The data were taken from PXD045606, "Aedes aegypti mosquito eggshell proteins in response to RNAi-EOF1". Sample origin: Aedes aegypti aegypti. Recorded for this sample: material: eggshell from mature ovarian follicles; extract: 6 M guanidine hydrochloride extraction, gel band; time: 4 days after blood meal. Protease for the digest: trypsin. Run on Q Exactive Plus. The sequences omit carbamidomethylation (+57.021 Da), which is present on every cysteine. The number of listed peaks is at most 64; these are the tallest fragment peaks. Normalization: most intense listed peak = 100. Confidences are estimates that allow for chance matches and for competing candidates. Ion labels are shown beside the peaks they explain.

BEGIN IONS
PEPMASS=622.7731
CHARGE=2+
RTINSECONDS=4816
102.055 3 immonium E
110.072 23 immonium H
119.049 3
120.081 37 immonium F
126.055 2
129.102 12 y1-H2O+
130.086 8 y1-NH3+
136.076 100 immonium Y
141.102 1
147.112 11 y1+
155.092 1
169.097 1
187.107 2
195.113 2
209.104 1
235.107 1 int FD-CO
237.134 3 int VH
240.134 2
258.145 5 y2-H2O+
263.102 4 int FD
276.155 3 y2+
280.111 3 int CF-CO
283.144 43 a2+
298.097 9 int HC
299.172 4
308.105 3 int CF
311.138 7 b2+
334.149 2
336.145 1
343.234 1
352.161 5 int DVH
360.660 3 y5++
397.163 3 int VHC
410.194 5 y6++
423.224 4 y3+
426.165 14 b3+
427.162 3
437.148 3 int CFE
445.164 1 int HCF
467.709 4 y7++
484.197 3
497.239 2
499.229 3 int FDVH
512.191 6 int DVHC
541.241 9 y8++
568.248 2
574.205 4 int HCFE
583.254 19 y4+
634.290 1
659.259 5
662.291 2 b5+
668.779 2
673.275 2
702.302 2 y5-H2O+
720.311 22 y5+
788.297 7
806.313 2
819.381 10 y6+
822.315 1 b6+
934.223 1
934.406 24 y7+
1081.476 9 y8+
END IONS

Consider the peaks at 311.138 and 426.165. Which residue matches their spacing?
The residue mass of aspartate (D) is 115.027, which matches the gap of 115.027.

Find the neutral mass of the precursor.
1243.532 Da; that is (m/z − 1.00728) times 2.

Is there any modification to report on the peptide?
No modifications to list.

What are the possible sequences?
YFDVHCFEK, 0.99

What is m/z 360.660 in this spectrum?
At m/z 360.660 the ion is y5++, which denotes the last 5 residues (HCFEK), charge 2+.

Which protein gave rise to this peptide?
Vitellogenin-A1 (VGA1, Q16927), residues 2119 to 2127 (shared; other genes: 3).

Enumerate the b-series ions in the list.
b2, b3, b5 and b6.

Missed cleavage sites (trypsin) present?
No missed cleavages.